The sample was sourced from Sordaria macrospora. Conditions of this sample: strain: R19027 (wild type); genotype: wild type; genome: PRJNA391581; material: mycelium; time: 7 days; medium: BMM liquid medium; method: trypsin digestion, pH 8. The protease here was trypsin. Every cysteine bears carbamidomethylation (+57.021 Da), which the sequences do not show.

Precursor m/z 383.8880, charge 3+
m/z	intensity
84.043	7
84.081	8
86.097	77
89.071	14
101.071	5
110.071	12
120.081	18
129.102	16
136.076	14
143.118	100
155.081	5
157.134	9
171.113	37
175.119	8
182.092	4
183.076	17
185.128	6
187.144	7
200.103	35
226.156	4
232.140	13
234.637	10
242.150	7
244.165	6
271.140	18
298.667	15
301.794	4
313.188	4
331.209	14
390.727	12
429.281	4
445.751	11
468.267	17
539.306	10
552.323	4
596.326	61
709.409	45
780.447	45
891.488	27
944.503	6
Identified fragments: y_1 = 175.119, y_2 = 232.140, y_3 = 331.209, y_4 = 468.267, y_4 2+ = 234.637, y_5 = 539.306, y_6 = 596.326, y_6 2+ = 298.667, y_7 = 709.409, y_8 = 780.447, y_8 2+ = 390.727, b_2 = 171.113, b_3 = 242.150, a_2 = 143.118, int. LA-CO = 157.134, int. LA = 185.128, int. AQ = 200.103, int. AQA = 271.140, int. LAQ = 313.188, imm Q-NH3 = 84.043, imm L/I = 86.097, imm Q = 101.071, imm H = 110.071
Leading candidate: GLAQALGAHVGR [99%]
Chemical formula: C49H84N18O14; Mass error: +0.6 ppm; Bond coverage: 10 of 11; Source protein: C-1-tetrahydrofolate synthase, cytoplasmic (SMACR_06300, A0A8S9A023); Position in protein: 595-606; Species: Sordaria macrospora; Precursor neutral mass: 1148.642 Da; Specificity: one end was not made by the enzyme; Order not shown by the fragments: G1-L2